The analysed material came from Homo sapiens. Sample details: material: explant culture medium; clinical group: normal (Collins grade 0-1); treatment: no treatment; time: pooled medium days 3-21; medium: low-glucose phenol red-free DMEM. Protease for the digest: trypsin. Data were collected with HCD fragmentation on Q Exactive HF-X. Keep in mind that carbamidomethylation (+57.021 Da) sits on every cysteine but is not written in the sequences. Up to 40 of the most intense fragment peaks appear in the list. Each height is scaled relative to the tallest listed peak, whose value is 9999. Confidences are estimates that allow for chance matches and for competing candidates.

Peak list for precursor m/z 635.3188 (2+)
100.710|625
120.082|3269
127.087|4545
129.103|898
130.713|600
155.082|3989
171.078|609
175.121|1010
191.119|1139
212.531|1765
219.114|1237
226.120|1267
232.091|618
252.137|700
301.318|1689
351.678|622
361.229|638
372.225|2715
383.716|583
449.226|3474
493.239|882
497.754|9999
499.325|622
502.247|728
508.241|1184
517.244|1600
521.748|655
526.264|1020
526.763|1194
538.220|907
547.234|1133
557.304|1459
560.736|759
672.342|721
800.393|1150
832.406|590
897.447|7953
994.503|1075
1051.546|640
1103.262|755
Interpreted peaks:
  120.082 immonium F
  127.087 internal GP-CO
  129.103 y1-H2O
  155.082 internal GP
  191.119 a2
  219.114 b2
  226.120 internal QP
  252.137 internal GPP
  372.225 y4
  449.226 y10++
  497.754 y11++
  526.264 y12++
  526.763 y12++ iso1
  557.304 y6
  672.342 y7
  800.393 y9
  897.447 y10
  994.503 y11
Rank 1: FAGPPGADGQPGAK
Match probability: 99%
Mods: none
Chemical formula: C56H84N16O18
Error: +6.4 ppm
Explained intensity: 71%
Bonds covered: 7 of 13
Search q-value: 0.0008
Precursor neutral mass: 1268.623 Da
Termini: one end was not made by the enzyme
Order not fixed by the main ion series: F1-A2, G6-A7, G9-Q10, P11-K14